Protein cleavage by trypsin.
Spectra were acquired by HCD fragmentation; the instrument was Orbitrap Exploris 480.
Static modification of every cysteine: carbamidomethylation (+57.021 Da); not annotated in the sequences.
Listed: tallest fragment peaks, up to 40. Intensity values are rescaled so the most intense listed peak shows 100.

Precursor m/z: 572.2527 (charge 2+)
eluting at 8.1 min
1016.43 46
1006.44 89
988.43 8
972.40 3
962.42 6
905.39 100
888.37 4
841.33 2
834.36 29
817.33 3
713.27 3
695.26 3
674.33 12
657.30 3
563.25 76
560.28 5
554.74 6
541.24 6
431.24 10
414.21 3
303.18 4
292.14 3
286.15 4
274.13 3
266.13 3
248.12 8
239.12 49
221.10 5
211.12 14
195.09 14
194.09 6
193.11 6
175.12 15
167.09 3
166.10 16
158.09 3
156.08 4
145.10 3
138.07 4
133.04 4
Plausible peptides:
  HTACNEQQR (confidence 99%)
PTMs: only the fixed ones
Molecular formula: C43H70N18O17S
Neutral mass: 1142.491 Da
Peak annotations:
C(cam) immonium	133.04
y1-NH3+	158.09
y1+	175.12
a2+	211.12
b2-H2O+	221.10
b2+	239.12
y2-NH3+	286.15
b3-H2O+	292.14
y2+	303.18
y3-NH3+	414.21
y3+	431.24
y4+	560.28
precursor-H2O++	563.25
y5-NH3+	657.30
y5+	674.33
b6-H2O+	695.26
b6+	713.27
y6-NH3+	817.33
y6+	834.36
b7+	841.33
y7-NH3+	888.37
y7+	905.39
y8-H2O+	988.43
y8+	1006.44